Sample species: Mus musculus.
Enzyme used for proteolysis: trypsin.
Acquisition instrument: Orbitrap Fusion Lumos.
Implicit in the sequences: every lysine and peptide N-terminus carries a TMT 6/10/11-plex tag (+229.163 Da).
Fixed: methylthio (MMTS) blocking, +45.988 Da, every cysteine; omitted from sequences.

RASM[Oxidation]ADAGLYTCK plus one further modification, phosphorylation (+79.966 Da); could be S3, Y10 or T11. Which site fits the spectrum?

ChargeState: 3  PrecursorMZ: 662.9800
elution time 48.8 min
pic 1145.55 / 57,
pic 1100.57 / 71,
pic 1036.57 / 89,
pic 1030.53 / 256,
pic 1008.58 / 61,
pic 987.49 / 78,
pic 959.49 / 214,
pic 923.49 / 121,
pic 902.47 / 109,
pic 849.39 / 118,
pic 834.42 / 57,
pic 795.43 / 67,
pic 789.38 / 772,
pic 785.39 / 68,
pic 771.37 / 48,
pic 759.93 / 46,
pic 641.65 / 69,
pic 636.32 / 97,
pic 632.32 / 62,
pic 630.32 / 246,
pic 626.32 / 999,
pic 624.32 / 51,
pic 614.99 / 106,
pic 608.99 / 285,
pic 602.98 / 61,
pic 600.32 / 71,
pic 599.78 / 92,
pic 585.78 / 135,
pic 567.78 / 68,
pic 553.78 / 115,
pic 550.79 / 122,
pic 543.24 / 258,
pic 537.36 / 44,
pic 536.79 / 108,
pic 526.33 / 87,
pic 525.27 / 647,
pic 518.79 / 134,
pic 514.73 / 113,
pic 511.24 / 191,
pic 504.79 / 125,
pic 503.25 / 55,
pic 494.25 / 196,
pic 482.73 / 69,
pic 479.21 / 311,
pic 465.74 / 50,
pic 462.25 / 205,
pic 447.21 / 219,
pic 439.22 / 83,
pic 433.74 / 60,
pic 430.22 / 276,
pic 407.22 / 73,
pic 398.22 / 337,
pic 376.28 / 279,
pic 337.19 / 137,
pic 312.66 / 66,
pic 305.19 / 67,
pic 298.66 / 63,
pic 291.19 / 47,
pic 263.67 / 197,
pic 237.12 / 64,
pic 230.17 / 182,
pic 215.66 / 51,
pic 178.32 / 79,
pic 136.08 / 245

Site: S3. Peptide: RAS[Phospho]M[Oxidation]ADAGLYTCK. The ion evidence from b6++ at 479.21, b8++ at 543.24 and y4 at 789.38 matches a modified S3 and not a modification on Y10. The signal assigned to b6++ at 479.21, y3 at 626.32 and y4 at 789.38 is compatible with S3 and not with T11.

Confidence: high
Fragment ions: 376.28 (y1); 525.27 (y2); 626.32 (y3); 789.38 (y4); 902.47 (y5); 959.49 (y6); 1030.53 (y7); 1145.55 (y8); 312.66 (b3++); 479.21 (b6++); 514.73 (b7++); 543.24 (b8++); 599.78 (b9++); 771.37 (y4-H2O); 526.33 (b3-H3PO4); 263.67 (b3-H3PO4++); 337.19 (b4-H3PO4++); 430.22 (b6-H3PO4++); 465.74 (b7-H3PO4++); 987.49 (b8-H3PO4); 494.25 (b8-H3PO4++); 1100.57 (b9-H3PO4); 550.79 (b9-H3PO4++); 632.32 (b10-H3PO4++); 630.32 (parent-H3PO4+++); 641.65 (parent-CH4SO+++); 136.08 (imm(Y)); 230.17 (intact tag)